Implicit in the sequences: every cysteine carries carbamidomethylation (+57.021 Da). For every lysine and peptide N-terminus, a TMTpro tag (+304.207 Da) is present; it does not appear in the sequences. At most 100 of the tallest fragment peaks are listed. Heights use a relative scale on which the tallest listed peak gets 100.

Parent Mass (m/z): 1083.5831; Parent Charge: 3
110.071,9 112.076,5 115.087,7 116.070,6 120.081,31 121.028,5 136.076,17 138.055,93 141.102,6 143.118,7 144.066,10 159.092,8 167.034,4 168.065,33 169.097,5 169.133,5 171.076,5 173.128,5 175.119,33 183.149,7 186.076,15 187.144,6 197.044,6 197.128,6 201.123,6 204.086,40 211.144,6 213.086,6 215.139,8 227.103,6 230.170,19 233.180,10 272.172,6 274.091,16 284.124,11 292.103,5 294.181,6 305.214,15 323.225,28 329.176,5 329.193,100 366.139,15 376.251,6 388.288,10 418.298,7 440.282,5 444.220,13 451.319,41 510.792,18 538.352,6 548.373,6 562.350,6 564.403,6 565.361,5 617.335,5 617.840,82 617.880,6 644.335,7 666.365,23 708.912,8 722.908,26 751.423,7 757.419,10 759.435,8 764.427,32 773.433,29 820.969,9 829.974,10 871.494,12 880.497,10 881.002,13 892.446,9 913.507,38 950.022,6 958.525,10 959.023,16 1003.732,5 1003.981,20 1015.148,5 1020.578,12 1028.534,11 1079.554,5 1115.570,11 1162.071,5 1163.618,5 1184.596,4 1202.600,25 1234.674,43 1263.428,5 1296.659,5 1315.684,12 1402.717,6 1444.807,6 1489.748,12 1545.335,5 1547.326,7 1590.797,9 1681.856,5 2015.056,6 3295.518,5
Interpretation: YRIPADVDPLTITSSLSSDGVLTVN(+0.98)GPR [secure, 99%]
Chemical formula: C136[13C]7H235N35[15N]2O48
Calculated monoisotopic mass: 3247.7261 Da
Source protein: Alpha-crystallin B chain (CRYAB, P02511)
Precursor neutral mass: 3247.727 Da
Order not fixed by the main ion series: Y1-D6, V7-D8, G20-V21, T23-V24
Marked peaks:
mz,ion
136.076,immonium Y
141.102,int(PA-CO)
169.097,int(PA)
173.128,int(SL-CO)
175.119,y1
183.149,int(IP-CO)
187.144,int(LT-CO)
197.128,int(LT-H2O)
201.123,int(SL)
211.144,int(IP)
213.086,int(DP)
215.139,int(LT)
272.172,y2
284.124,int(PAD)
305.214,cleaved tag
329.193,y3
440.282,a1
444.220,y4
510.792,b6²⁺
617.840,b8²⁺
644.335,y6
666.365,b9²⁺
722.908,b10²⁺
757.419,y7
764.427,b11-H2O²⁺
773.433,b11²⁺
820.969,b12-H2O²⁺
829.974,b12²⁺
871.494,b13-H2O²⁺
880.497,b13²⁺
881.002,b13²⁺ M+1
913.507,y9
958.525,b15-H2O²⁺
959.023,b15-NH3²⁺
1020.578,b6
1028.534,y10
1115.570,y11
1184.596,y12-H2O
1202.600,y12
1234.674,b8
1315.684,y13
1402.717,y14
1444.807,b10
1489.748,y15
1590.797,y16
2015.056,y20

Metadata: The sample under study is from Homo sapiens. enzyme=trypsin. Instrument: Orbitrap Exploris 480, HCD.